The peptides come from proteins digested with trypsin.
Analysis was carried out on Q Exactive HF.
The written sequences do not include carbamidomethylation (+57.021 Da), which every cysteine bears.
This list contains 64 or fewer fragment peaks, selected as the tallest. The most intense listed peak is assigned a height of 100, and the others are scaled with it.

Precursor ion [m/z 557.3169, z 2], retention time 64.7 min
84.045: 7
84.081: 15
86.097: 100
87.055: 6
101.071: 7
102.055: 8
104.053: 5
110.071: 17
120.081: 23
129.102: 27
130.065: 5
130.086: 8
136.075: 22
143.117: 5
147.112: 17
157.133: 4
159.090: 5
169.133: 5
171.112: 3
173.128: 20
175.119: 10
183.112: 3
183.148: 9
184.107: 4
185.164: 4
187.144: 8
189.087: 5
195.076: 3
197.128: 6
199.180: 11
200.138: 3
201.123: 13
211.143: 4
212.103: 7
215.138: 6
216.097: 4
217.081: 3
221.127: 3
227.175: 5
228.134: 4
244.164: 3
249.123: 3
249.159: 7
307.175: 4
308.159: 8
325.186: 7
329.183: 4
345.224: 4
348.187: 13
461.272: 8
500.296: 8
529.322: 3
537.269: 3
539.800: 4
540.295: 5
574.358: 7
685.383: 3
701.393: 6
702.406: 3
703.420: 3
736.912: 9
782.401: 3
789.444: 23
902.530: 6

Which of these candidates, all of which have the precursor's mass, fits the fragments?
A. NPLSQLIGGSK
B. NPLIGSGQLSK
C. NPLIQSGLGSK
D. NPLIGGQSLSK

A, that is, NPLSQLIGGSK.

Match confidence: 99%
Fragment annotation: 147.112 y1; 348.187 y4; 461.272 y5; 574.358 y6; 702.406 y7; 789.444 y8; 902.530 y9; 500.296 y10++; 212.103 b2; 325.186 b3; 129.102 y1-H2O; 130.086 y1-NH3; 685.383 y7-NH3; 195.076 b2-NH3; 307.175 b3-H2O; 308.159 b3-NH3; 87.055 a1; 184.107 a2; 143.117 internal-IG-CO; 171.112 internal-IG; 173.128 internal-LS-CO; 183.112 internal-LS-H2O; 183.148 internal-PL-CO; 199.180 internal-LI-CO; 201.123 internal-LS; 211.143 internal-PL; 216.097 internal-SQ; 227.175 internal-LI; 228.134 internal-IGG; 329.183 internal-LSQ; 84.045 imm Q-NH3; 84.081 imm K-NH3; 86.097 imm L/I; 101.071 imm Q